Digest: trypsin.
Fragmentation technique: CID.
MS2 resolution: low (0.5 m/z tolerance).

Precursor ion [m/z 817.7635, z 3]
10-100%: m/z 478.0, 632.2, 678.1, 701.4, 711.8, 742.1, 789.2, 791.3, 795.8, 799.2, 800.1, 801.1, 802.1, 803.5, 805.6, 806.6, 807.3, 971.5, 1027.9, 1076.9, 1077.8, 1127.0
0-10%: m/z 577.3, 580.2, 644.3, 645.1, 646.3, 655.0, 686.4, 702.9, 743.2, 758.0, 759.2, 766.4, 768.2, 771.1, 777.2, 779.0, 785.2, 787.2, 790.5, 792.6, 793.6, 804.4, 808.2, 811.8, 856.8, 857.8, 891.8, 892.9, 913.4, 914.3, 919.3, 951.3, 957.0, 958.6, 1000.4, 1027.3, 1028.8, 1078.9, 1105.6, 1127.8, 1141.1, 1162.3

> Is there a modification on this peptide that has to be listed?
The answer is no.

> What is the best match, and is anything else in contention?
QAVVNNLDDAHELIDTAISTALK 95%

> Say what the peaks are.
y6 at 632.2, y7-NH3 at 686.4, b13-H2O++ at 701.4, y14++ at 742.1, b14-H2O++ at 758.0, precursor-H2O+++ at 811.8, y16++ at 856.8, y17++ at 913.4, y9 at 919.3, y19++ at 1027.9, y21++ at 1127.0, y22++ at 1162.3

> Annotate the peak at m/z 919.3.
At m/z 919.3: y9, corresponding to the last 9 residues (DTAISTALK), charge 1+.